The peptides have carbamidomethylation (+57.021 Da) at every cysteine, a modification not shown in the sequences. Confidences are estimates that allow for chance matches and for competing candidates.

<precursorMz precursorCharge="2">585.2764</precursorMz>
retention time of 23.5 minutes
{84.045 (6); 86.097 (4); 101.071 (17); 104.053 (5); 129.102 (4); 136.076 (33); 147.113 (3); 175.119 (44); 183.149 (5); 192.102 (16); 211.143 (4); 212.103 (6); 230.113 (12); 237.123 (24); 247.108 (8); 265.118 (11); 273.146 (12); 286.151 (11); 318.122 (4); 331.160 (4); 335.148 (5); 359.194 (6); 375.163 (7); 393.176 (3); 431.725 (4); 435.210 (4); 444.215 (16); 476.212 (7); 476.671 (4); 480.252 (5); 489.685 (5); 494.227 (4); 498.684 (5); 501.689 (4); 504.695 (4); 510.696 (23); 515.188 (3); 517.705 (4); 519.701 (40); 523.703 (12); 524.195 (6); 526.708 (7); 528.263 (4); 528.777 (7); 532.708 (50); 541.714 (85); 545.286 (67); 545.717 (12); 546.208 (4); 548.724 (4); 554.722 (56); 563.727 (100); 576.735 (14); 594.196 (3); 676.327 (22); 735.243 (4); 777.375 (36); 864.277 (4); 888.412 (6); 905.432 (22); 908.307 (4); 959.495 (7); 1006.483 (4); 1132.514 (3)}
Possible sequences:
#1 YTQTMPICR: 99%
Modified residues: only the fixed ones
Theoretical neutral mass: 1168.5369 Da
Mass error: +1.2 ppm
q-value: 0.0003
Protein match: glutathione transferase (PSYICH_LOCUS2702, A0A9P0CK29)
Residues: 62-70
Organism: Psylliodes chrysocephalus
Annotation:
{84.045 (6) [imm. Q-NH3]; 86.097 (4) [imm. L/I]; 101.071 (17) [imm. Q]; 104.053 (5) [imm. M]; 129.102 (4) [none]; 136.076 (33) [imm. Y]; 147.113 (3) [none]; 175.119 (44) [y1]; 183.149 (5) [none]; 192.102 (16) [none]; 211.143 (4) [none]; 212.103 (6) [none]; 230.113 (12) [none]; 237.123 (24) [a2]; 247.108 (8) [b2-H2O]; 265.118 (11) [b2]; 273.146 (12) [y4^2]; 286.151 (11) [none]; 318.122 (4) [y2-NH3]; 331.160 (4) [internal TQT]; 335.148 (5) [y2]; 359.194 (6) [none]; 375.163 (7) [b3-H2O]; 393.176 (3) [b3]; 431.725 (4) [none]; 435.210 (4) [none]; 444.215 (16) [y7-H2O^2]; 476.212 (7) [b4-H2O]; 476.671 (4) [none]; 480.252 (5) [none]; 489.685 (5) [none]; 494.227 (4) [b4]; 498.684 (5) [none]; 501.689 (4) [none]; 504.695 (4) [none]; 510.696 (23) [none]; 515.188 (3) [none]; 517.705 (4) [none]; 519.701 (40) [none]; 523.703 (12) [none]; 524.195 (6) [none]; 526.708 (7) [none]; 528.263 (4) [y4-NH3]; 528.777 (7) [none]; 532.708 (50) [none]; 541.714 (85) [none]; 545.286 (67) [y4]; 545.717 (12) [none]; 546.208 (4) [none]; 548.724 (4) [none]; 554.722 (56) [none]; 563.727 (100) [none]; 576.735 (14) [none]; 594.196 (3) [none]; 676.327 (22) [y5]; 735.243 (4) [none]; 777.375 (36) [y6]; 864.277 (4) [none]; 888.412 (6) [y7-NH3]; 905.432 (22) [y7]; 908.307 (4) [none]; 959.495 (7) [none]; 1006.483 (4) [y8]; 1132.514 (3) [none]}

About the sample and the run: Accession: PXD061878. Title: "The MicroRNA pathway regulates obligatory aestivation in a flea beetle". Biological source: Psylliodes chrysocephalus. Conditions of this sample: material: whole body, adult females (pool of 4). The digesting enzyme was trypsin. Fragmentation: HCD; instrument: Q Exactive.